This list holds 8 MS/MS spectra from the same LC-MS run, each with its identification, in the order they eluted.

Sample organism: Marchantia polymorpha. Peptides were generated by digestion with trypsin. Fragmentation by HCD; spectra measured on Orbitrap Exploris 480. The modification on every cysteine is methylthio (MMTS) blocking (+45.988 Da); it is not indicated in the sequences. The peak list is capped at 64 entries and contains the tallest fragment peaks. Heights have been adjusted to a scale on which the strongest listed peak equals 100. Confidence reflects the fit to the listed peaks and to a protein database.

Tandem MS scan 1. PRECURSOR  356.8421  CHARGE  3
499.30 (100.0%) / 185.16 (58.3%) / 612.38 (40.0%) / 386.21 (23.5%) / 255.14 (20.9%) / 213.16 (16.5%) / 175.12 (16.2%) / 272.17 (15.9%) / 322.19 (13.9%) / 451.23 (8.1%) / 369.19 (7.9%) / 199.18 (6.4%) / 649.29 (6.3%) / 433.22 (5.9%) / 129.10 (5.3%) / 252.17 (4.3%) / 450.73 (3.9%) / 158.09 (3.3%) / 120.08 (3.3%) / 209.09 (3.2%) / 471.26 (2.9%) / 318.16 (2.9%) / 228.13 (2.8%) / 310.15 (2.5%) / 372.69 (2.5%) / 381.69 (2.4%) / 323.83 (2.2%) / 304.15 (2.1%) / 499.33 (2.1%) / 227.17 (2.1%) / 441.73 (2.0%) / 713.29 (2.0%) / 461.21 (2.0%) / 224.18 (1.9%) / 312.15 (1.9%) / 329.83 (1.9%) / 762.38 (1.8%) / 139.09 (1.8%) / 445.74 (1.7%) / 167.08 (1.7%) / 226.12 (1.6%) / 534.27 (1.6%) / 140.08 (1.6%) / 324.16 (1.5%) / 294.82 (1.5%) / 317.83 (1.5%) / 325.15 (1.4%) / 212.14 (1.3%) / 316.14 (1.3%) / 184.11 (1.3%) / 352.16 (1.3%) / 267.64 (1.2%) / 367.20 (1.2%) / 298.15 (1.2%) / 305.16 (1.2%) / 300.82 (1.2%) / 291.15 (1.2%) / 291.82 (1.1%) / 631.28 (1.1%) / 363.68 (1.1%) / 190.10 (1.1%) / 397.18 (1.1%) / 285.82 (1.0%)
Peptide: NKLDM[Oxidation]EFR (90%)
Matched intensity: 16% | Bonds covered: 5 of 7 | Protein match: Uncharacterized protein (AXG93_399s1250, A0A176WL04) | Position in protein: 831-838
Peaks accounted for:
m/z 120.08: imm. F
m/z 158.09: y1-NH3
m/z 175.12: y1
m/z 226.12: y3 2+
m/z 305.16: y2-NH3
m/z 322.19: y2
m/z 433.22: y3-H2O
m/z 451.23: y3
m/z 471.26: b4
m/z 534.27: y4-CH4SO
m/z 649.29: y5-CH4SO
m/z 713.29: y5
m/z 762.38: y6-CH4SO

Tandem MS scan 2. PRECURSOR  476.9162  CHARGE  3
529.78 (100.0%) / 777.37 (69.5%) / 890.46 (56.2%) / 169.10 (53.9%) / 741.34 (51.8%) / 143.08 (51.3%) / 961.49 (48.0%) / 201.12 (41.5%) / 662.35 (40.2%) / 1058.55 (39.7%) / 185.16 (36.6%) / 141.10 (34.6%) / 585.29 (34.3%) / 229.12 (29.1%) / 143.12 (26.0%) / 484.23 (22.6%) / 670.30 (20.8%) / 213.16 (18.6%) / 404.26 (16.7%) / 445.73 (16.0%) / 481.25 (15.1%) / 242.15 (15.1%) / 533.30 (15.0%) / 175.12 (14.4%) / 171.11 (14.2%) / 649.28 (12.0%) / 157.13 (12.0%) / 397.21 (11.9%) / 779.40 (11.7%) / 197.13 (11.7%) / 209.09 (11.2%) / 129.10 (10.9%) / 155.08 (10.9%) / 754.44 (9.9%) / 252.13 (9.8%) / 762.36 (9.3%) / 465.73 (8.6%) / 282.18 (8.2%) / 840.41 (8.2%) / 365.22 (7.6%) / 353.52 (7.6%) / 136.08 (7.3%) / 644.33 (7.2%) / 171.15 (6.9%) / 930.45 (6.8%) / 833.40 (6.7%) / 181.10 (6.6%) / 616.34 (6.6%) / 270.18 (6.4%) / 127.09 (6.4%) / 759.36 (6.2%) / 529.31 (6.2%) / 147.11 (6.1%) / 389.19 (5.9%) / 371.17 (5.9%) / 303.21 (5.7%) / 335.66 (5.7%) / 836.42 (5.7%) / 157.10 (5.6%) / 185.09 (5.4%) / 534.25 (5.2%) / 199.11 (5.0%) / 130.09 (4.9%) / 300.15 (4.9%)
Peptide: AAVEPALDEETRK (99%)
Matched intensity: 67% | Bonds covered: 11 of 12 | Protein match: C2 NT-type domain-containing protein (AXG93_2884s1090, A0A176WNA3) | Position in protein: 192-204
Peaks accounted for:
m/z 129.10: y1-H2O
m/z 130.09: y1-NH3
m/z 141.10: internal PA-CO
m/z 143.08: b2
m/z 143.12: internal AV-CO
m/z 147.11: y1
m/z 169.10: internal PA
m/z 171.11: internal AV
m/z 201.12: internal VE-CO
m/z 229.12: internal VE
m/z 242.15: b3
m/z 282.18: internal PAL
m/z 300.15: internal AVE
m/z 303.21: y2
m/z 389.19: y6 2+
m/z 397.21: internal AVEP
m/z 404.26: y3
m/z 445.73: y7 2+
m/z 481.25: y8 2+
m/z 529.78: y9 2+
m/z 533.30: y4
m/z 585.29: y10-H2O 2+
m/z 644.33: y5-H2O
m/z 662.35: y5
m/z 759.36: y6-H2O
m/z 777.37: y6
m/z 890.46: y7
m/z 961.49: y8
m/z 1058.55: y9

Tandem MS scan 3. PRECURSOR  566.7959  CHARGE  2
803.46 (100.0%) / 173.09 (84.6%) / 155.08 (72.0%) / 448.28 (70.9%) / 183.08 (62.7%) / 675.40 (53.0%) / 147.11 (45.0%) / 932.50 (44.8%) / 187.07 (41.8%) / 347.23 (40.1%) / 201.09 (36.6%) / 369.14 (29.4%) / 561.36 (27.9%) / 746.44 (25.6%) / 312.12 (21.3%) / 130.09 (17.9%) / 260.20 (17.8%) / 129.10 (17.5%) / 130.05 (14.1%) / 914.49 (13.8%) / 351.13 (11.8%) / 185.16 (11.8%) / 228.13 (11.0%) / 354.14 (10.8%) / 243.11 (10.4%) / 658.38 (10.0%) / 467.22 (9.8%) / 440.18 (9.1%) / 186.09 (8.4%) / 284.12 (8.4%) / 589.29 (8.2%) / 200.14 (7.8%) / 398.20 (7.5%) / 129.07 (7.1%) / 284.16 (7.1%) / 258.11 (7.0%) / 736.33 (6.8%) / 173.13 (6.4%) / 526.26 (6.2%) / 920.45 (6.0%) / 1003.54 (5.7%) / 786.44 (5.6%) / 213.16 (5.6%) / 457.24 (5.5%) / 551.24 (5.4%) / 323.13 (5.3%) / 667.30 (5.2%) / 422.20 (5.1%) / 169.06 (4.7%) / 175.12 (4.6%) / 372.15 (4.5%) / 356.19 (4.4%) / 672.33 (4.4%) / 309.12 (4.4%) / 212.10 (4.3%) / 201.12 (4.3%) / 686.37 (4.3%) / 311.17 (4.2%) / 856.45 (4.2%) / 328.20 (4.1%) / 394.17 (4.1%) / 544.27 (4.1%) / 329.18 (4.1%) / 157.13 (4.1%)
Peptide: EAEGANITSIK (99%)
Matched intensity: 78% | Bonds covered: 10 of 10
Peaks accounted for:
m/z 129.07: internal GA
m/z 129.10: y1-H2O
m/z 130.09: y1-NH3
m/z 147.11: y1
m/z 169.06: internal EG-H2O
m/z 173.09: a2
m/z 173.13: internal SI-CO
m/z 183.08: b2-H2O
m/z 186.09: internal AN
m/z 187.07: internal EG
m/z 200.14: internal NI-CO
m/z 201.09: b2
m/z 201.12: internal SI
m/z 228.13: internal NI
m/z 243.11: internal GAN
m/z 258.11: internal AEG
m/z 260.20: y2
m/z 311.17: internal NIT-H2O
m/z 312.12: b3-H2O
m/z 329.18: internal NIT
m/z 347.23: y3
m/z 356.19: internal GANI
m/z 369.14: b4-H2O
m/z 372.15: internal EGAN
m/z 440.18: b5-H2O
m/z 448.28: y4
m/z 561.36: y5
m/z 658.38: y6-NH3
m/z 667.30: b7-H2O
m/z 675.40: y6
m/z 746.44: y7
m/z 786.44: y8-NH3
m/z 803.46: y8
m/z 914.49: y9-H2O
m/z 932.50: y9
m/z 1003.54: y10

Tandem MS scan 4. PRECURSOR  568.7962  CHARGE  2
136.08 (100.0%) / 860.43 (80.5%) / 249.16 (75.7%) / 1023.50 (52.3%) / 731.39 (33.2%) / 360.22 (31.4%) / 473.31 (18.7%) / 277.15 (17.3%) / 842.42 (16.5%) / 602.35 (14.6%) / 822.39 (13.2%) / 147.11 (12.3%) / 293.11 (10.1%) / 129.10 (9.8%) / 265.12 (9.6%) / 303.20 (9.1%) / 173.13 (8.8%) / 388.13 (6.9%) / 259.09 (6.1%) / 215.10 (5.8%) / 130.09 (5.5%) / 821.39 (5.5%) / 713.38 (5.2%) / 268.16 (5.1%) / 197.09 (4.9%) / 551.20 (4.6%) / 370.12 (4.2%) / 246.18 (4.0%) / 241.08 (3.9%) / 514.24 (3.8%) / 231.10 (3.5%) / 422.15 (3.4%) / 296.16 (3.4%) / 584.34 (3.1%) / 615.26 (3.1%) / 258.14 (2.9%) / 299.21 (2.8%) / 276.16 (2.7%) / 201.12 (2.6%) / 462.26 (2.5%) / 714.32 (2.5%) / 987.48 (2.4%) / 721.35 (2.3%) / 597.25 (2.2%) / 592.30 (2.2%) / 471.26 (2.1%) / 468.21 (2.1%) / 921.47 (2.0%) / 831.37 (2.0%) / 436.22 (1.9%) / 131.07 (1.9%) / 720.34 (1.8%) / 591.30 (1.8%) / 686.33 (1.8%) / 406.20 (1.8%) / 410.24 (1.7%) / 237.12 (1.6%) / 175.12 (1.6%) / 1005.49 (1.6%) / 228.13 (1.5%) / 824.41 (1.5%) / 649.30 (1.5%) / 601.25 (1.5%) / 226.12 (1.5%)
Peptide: IYEEEIGGVK (99%)
Matched intensity: 84% | Bonds covered: 9 of 9 | Protein match: Eukaryotic translation initiation factor 3 subunit I (AXG93_4022s1010, A0A176VZ51) | Position in protein: 276-285
Peaks accounted for:
m/z 129.10: y1-H2O
m/z 130.09: y1-NH3
m/z 136.08: imm. Y
m/z 147.11: y1
m/z 228.13: internal IGG
m/z 231.10: internal EE-CO
m/z 241.08: internal EE-H2O
m/z 246.18: y2
m/z 249.16: a2
m/z 259.09: internal EE
m/z 265.12: internal YE-CO
m/z 277.15: b2
m/z 293.11: internal YE
m/z 303.20: y3
m/z 360.22: y4
m/z 370.12: internal EEE-H2O
m/z 388.13: internal EEE
m/z 406.20: b3
m/z 422.15: internal YEE
m/z 473.31: y5
m/z 551.20: internal YEEE
m/z 584.34: y6-H2O
m/z 602.35: y6
m/z 713.38: y7-H2O
m/z 731.39: y7
m/z 842.42: y8-H2O
m/z 860.43: y8
m/z 1005.49: y9-H2O
m/z 1023.50: y9

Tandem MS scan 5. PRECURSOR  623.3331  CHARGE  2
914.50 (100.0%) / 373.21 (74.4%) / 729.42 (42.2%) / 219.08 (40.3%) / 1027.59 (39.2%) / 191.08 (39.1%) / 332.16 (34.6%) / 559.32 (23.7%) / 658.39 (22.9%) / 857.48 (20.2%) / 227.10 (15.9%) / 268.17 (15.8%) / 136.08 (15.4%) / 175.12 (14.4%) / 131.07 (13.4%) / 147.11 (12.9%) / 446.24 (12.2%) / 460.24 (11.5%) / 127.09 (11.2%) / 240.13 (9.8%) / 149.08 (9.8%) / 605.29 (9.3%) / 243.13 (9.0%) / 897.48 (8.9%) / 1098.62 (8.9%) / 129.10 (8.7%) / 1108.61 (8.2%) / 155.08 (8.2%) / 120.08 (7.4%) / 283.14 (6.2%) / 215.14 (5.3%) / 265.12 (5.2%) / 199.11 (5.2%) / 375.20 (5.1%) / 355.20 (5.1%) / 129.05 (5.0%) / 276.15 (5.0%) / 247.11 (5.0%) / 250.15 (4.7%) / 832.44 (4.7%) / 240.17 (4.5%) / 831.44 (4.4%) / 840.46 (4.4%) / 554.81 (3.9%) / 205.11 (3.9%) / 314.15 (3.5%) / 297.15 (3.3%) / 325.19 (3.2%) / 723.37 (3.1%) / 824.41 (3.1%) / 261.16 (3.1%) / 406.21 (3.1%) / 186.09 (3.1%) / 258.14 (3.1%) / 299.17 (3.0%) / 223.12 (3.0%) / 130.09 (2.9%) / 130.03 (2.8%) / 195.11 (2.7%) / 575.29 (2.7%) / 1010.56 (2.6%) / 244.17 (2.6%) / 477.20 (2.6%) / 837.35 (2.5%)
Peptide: M[Oxidation]ALGQAVLAAER (99%)
Matched intensity: 58% | Bonds covered: 10 of 11 | Protein match: Uncharacterized protein (AXG93_4225s1010, A0A176WRP2) | Position in protein: 1044-1055
Peaks accounted for:
m/z 155.08: b2-CH4SO
m/z 175.12: y1
m/z 186.09: internal GQ
m/z 191.08: a2
m/z 219.08: b2
m/z 268.17: b3-CH4SO
m/z 299.17: internal LGQ
m/z 314.15: b3-H2O
m/z 325.19: b4-CH4SO
m/z 332.16: b3
m/z 375.20: y3
m/z 446.24: y4
m/z 559.32: y5
m/z 658.39: y6
m/z 729.42: y7
m/z 840.46: y8-NH3
m/z 857.48: y8
m/z 897.48: y9-NH3
m/z 914.50: y9
m/z 1010.56: y10-NH3
m/z 1027.59: y10
m/z 1098.62: y11

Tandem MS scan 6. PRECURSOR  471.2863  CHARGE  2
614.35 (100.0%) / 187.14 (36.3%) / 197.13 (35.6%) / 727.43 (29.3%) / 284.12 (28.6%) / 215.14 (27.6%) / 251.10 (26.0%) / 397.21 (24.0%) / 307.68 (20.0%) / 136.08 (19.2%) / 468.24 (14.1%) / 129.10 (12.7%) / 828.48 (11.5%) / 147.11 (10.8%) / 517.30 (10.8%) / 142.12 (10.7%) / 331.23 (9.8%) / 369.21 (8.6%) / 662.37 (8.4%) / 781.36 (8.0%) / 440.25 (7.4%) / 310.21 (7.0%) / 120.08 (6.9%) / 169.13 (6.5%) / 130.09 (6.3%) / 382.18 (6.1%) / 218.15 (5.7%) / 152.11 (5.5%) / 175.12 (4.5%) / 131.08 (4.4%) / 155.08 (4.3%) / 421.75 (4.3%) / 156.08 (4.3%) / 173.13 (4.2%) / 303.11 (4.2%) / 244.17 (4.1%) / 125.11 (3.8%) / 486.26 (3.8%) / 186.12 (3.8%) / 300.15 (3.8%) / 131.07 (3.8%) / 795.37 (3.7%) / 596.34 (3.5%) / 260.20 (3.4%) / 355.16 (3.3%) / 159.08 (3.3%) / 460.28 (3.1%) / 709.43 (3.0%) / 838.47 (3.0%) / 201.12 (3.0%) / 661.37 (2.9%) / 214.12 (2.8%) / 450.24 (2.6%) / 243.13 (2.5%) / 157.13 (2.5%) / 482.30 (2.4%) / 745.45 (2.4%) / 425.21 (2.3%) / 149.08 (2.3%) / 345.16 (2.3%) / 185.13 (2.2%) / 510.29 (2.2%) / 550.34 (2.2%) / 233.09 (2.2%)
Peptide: LTLPGELAK (99%)
Matched intensity: 69% | Bonds covered: 8 of 8
Peaks accounted for:
m/z 129.10: y1-H2O
m/z 130.09: y1-NH3
m/z 147.11: y1
m/z 155.08: internal PG
m/z 157.13: internal LA-CO
m/z 185.13: internal LA
m/z 187.14: a2
m/z 197.13: b2-H2O
m/z 201.12: y2-NH3
m/z 215.14: b2
m/z 218.15: y2
m/z 243.13: internal EL
m/z 284.12: internal PGE
m/z 300.15: internal GEL
m/z 307.68: y6 2+
m/z 310.21: b3-H2O
m/z 331.23: y3
m/z 369.21: internal TLPG
m/z 397.21: internal LPGE
m/z 460.28: y4
m/z 468.24: internal PGELA
m/z 482.30: b5
m/z 517.30: y5
m/z 596.34: y6-H2O
m/z 614.35: y6
m/z 709.43: y7-H2O
m/z 727.43: y7
m/z 828.48: y8

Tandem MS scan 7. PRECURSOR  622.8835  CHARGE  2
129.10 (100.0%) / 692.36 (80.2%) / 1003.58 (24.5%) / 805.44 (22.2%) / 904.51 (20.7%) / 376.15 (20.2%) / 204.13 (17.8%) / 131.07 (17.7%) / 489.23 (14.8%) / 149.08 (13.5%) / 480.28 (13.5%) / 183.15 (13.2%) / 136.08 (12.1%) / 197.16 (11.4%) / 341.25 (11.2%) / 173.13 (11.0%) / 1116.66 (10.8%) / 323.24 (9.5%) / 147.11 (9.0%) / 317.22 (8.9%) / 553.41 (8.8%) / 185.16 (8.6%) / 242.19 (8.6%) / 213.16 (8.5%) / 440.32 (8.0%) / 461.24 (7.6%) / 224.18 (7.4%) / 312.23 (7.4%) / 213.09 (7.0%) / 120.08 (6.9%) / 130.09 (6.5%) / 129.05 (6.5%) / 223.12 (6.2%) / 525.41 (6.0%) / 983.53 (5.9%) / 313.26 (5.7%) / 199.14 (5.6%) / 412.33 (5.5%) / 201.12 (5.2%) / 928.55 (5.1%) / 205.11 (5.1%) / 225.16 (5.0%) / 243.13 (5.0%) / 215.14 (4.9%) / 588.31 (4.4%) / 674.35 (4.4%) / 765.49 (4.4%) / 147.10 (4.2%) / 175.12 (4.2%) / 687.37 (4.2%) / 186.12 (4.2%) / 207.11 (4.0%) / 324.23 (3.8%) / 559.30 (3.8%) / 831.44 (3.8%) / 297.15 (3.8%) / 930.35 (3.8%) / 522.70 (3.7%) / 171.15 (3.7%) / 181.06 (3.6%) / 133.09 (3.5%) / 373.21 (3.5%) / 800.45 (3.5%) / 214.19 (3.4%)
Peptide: KLVVIPDYLGK (99%)
Matched intensity: 74% | Bonds covered: 9 of 10
Peaks accounted for:
m/z 129.10: y1-H2O
m/z 130.09: y1-NH3
m/z 136.08: imm. Y
m/z 147.11: y1
m/z 171.15: internal VV-CO
m/z 185.16: internal LV-CO
m/z 186.12: y2-H2O
m/z 199.14: internal VV
m/z 204.13: y2
m/z 213.09: internal PD
m/z 213.16: internal LV
m/z 214.19: a2
m/z 224.18: b2-H2O
m/z 225.16: b2-NH3
m/z 242.19: b2
m/z 312.23: internal LVV
m/z 313.26: a3
m/z 317.22: y3
m/z 323.24: b3-H2O
m/z 324.23: b3-NH3
m/z 341.25: b3
m/z 376.15: internal PDY
m/z 412.33: a4
m/z 440.32: b4
m/z 480.28: y4
m/z 489.23: internal IPDY
m/z 525.41: a5
m/z 553.41: b5
m/z 674.35: y6-H2O
m/z 692.36: y6
m/z 765.49: b7
m/z 805.44: y7
m/z 904.51: y8
m/z 928.55: b8
m/z 1003.58: y9
m/z 1116.66: y10

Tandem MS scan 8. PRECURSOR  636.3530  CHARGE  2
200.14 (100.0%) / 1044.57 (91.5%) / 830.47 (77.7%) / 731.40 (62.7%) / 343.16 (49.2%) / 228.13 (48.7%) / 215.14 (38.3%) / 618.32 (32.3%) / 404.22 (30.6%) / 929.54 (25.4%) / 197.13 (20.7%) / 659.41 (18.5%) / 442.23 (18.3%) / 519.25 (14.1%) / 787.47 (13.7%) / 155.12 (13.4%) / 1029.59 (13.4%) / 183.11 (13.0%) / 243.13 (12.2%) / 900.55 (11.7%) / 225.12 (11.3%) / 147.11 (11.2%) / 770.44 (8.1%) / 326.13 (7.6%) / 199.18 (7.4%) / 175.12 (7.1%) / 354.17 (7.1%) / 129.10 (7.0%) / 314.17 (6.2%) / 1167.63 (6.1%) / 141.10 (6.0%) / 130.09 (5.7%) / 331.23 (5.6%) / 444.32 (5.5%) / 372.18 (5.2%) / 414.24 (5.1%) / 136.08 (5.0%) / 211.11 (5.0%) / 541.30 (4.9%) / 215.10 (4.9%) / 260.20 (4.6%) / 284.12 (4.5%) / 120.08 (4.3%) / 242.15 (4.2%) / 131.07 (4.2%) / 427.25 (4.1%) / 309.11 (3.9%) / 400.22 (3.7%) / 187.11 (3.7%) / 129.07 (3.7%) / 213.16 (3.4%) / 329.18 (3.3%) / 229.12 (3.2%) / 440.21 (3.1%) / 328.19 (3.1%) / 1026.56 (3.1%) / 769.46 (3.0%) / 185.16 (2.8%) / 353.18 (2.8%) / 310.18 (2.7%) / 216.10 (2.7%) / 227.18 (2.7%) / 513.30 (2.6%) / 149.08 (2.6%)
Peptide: NIDVVIVDTAGR (99%)
Matched intensity: 68% | Bonds covered: 8 of 11
Peaks accounted for:
m/z 129.07: internal AG
m/z 175.12: y1
m/z 185.16: internal VI-CO
m/z 187.11: internal DV-CO
m/z 200.14: a2
m/z 211.11: b2-NH3
m/z 213.16: internal VI
m/z 215.10: internal DV
m/z 228.13: b2
m/z 229.12: internal ID
m/z 314.17: internal DVV
m/z 326.13: b3-NH3
m/z 328.19: internal IDV
m/z 343.16: b3
m/z 404.22: y4
m/z 414.24: a4
m/z 427.25: internal IDVV
m/z 442.23: b4
m/z 513.30: a5
m/z 519.25: y5
m/z 541.30: b5
m/z 618.32: y6
m/z 731.40: y7
m/z 830.47: y8
m/z 929.54: y9
m/z 1026.56: y10-H2O
m/z 1044.57: y10